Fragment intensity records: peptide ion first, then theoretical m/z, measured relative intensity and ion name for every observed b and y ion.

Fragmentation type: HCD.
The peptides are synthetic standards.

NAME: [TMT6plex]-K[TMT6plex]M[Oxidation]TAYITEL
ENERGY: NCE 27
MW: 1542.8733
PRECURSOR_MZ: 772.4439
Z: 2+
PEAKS
261.14|0.030 = y2
362.19|0.110 = y3
453.78|0.120 = b4²⁺
475.28|0.020 = y4
535.31|0.390 = b5²⁺
587.43|0.030 = b1
591.85|0.820 = b6²⁺
638.34|0.020 = y5
642.38|0.580 = b7²⁺
706.90|1.000 = b8²⁺
906.55|0.030 = b4
1069.61|0.050 = b5
1182.70|0.060 = b6
1283.74|0.020 = b7

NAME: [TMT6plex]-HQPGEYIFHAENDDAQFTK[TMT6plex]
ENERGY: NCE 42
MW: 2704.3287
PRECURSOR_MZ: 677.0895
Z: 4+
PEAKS
184.12|0.020 = b1²⁺
239.17|0.030 = y2²⁺
248.15|0.140 = b2²⁺
296.67|0.030 = b3²⁺
325.18|0.120 = b4²⁺
367.23|0.540 = b1
376.28|0.750 = y1
389.71|0.270 = b5²⁺
471.24|0.370 = b6²⁺
477.32|1.000 = y2
495.29|0.770 = b2
527.78|0.120 = b7²⁺
601.31|0.060 = b8²⁺
624.39|0.490 = y3
649.36|0.030 = b4
669.84|0.080 = b9²⁺
705.36|0.040 = b10²⁺
752.45|0.040 = y4
769.88|0.030 = b11²⁺
778.40|0.130 = b5
826.90|0.010 = b12²⁺
884.42|0.020 = b13²⁺
941.47|0.150 = b6
941.93|0.060 = b14²⁺
1054.55|0.120 = b7
1201.62|0.110 = b8

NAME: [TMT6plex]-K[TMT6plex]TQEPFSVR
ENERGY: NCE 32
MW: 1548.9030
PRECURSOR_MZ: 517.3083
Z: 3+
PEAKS
175.12|0.790 = y1
274.19|0.050 = y2
294.22|0.150 = b1²⁺
303.17|0.030 = y5²⁺
344.74|0.100 = b2²⁺
361.22|0.050 = y3
408.77|0.260 = b3²⁺
473.29|1.000 = b4²⁺
508.29|0.060 = y4
521.82|0.240 = b5²⁺
587.43|0.050 = b1
595.35|0.460 = b6²⁺
605.34|0.850 = y5
638.87|0.750 = b7²⁺
688.40|0.390 = b8²⁺
734.38|0.120 = y6
862.44|0.090 = y7
945.58|0.060 = b4
963.49|0.160 = y8

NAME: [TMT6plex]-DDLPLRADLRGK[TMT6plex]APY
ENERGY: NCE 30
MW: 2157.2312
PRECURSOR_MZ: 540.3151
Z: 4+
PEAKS
182.08|0.010 = y1
279.13|0.040 = y2
345.20|0.030 = b1
460.22|0.390 = b2
465.60|0.030 = b10³⁺
470.28|0.020 = b6²⁺
517.32|1.000 = y7²⁺
529.32|0.030 = y12³⁺
563.31|0.810 = b8²⁺
567.01|0.790 = y13³⁺
573.31|0.080 = b3
574.83|0.010 = y8²⁺
605.35|0.040 = y14³⁺
610.35|0.040 = y9²⁺

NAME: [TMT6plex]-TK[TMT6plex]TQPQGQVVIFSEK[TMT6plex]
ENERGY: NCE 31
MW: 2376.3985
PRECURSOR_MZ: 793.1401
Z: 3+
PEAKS
331.22|0.020 = b1
344.74|0.010 = b2²⁺
370.21|0.010 = y4²⁺
376.28|0.160 = y1
395.27|0.030 = b3²⁺
459.29|0.290 = b4²⁺
505.32|0.110 = y2
507.82|0.030 = b5²⁺
571.85|0.270 = b6²⁺
592.35|0.360 = y3
600.36|0.150 = b7²⁺
664.39|0.930 = b8²⁺
688.48|0.010 = b2
713.92|0.990 = b9²⁺
730.92|0.090 = y11²⁺
739.42|0.720 = y4
763.46|1.000 = b10²⁺
789.52|0.030 = b3
820.00|0.480 = b11²⁺
852.50|0.600 = y5
893.53|0.120 = b12²⁺
917.58|0.210 = b4
937.05|0.030 = b13²⁺
951.57|0.500 = y6
1001.57|0.030 = b14²⁺
1024.10|0.020 = y14²⁺
1050.64|0.170 = y7
1142.69|0.040 = b6
1178.70|0.030 = y8
1199.71|0.030 = b7
1235.72|0.120 = y9
1327.77|0.050 = b8
1363.78|0.020 = y10
1426.84|0.040 = b9
1460.83|0.090 = y11
1525.91|0.030 = b10

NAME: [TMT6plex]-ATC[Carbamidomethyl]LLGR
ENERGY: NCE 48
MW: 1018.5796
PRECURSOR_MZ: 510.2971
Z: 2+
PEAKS
175.12|0.750 = y1
232.14|0.180 = y2
301.21|0.310 = b1
345.22|0.130 = y3
402.26|0.400 = b2
458.31|0.100 = y4
562.29|1.000 = b3
618.34|0.090 = y5
675.37|0.260 = b4
719.39|0.090 = y6
788.45|0.030 = b5

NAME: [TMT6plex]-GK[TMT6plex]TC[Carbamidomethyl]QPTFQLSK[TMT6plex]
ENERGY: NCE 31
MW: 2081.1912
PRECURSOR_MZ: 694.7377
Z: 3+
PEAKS
287.19|0.010 = b1
322.73|0.020 = b2²⁺
352.73|0.010 = y4²⁺
373.25|0.050 = b3²⁺
376.28|0.210 = y1
426.26|0.020 = y5²⁺
453.27|0.170 = b4²⁺
463.31|0.590 = y2
517.30|1.000 = b5²⁺
525.31|0.160 = y7²⁺
565.82|0.080 = b6²⁺
576.39|0.520 = y3
589.34|0.010 = y8²⁺
616.35|0.620 = b7²⁺
644.45|0.020 = b2
689.88|0.380 = b8²⁺
704.45|0.380 = y4
753.91|0.700 = b9²⁺
810.45|0.280 = b10²⁺
851.52|0.360 = y5
853.97|0.090 = b11²⁺
898.51|0.020 = y11²⁺
905.53|0.050 = b4
952.57|0.130 = y6
1033.59|0.270 = b5
1049.62|0.460 = y7
1177.68|0.030 = y8
1231.69|0.050 = b7
1337.71|0.020 = y9
1378.76|0.040 = b8
1438.76|0.010 = y10
1506.81|0.020 = b9

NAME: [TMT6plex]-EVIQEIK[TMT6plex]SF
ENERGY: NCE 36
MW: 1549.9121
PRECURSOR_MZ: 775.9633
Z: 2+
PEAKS
359.21|1.000 = b1
458.28|0.860 = b2
571.37|0.490 = b3
610.38|0.420 = y3
649.91|0.400 = b7²⁺
693.42|0.160 = b8²⁺
699.42|0.350 = b4
723.46|0.280 = y4
828.47|0.560 = b5
852.50|0.200 = y5
941.55|0.230 = b6
980.56|0.260 = y6
1093.65|0.230 = y7
1192.71|0.150 = y8